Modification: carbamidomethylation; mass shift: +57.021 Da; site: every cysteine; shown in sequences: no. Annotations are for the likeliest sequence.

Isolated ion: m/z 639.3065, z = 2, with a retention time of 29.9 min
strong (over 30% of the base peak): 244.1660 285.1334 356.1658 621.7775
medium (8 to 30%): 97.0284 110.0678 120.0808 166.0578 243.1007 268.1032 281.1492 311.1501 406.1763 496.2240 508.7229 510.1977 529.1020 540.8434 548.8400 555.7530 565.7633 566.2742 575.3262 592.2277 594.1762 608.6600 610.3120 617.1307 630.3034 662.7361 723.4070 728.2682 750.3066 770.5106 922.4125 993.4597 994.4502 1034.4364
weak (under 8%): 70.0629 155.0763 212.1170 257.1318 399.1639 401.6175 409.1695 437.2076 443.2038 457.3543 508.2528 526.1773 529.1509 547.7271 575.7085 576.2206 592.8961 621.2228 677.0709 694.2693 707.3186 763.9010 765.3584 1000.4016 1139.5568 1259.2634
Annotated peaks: {"y2 +PK": 244.17, "y10": 922.41, "y11 +A": 993.46, "y12++ +H": 565.76, "b2 +FH": 285.13, "b3 +A": 356.17, "b4 +S": 443.20, "b11": 1034.44, "b5-H2O": 496.22, "b11-H2O++": 508.72, "p-H2O++": 630.30, "Imm-P": 70.06, "Imm-F": 120.08}
Peptide: FHASAGGGSFDPK (prob. 90%)
Formula: C57H80N16O18; Theoretical neutral mass: 1276.5836 Da; Bonds covered: 5 of 12; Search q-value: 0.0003; Neutral mass: 1276.598 Da; Order taken from the database: A5-D11, P12-K13

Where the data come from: The material is from Haloferax mediterranei ATCC 33500. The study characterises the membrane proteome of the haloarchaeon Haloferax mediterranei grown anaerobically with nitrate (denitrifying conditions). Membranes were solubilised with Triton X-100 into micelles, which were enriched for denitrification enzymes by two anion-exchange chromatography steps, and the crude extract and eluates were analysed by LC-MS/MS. Digestion enzyme: trypsin. The experiment used CID for fragmentation.